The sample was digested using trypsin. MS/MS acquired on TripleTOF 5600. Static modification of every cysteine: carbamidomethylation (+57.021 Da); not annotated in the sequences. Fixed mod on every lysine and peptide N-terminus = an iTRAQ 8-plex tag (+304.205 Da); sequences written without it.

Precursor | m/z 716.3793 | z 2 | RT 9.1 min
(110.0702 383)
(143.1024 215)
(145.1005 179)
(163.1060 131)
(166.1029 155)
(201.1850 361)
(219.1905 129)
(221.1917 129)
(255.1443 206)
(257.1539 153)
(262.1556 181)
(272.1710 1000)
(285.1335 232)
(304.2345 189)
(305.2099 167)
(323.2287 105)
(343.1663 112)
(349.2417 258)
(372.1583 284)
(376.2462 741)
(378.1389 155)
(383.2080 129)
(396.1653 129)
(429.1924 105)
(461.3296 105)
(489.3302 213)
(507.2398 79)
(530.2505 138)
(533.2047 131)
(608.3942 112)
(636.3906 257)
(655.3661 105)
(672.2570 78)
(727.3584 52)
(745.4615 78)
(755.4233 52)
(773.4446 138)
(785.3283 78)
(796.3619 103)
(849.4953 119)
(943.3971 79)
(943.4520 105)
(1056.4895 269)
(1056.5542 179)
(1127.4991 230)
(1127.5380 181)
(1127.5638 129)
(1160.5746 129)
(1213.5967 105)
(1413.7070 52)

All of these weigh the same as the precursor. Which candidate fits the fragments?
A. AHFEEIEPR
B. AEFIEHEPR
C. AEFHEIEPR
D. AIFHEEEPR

AIFHEEEPR, listed as D. The b and y ion matches total 3 for A, 3 for B, 3 for C and 7 for D.

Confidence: near certain
Peak annotations: 272.1710: y2; 530.2505: y4; 796.3619: y6; 1056.4895: y8; 376.2462: b1; 489.3302: b2; 636.3906: b3; 773.4446: b4; 1160.5746: b7; 255.1443: y2-17; 383.2080: y3-18; 461.3296: a2; 608.3942: a3; 745.4615: a4; 110.0702: imm(H); 305.2099: whole tag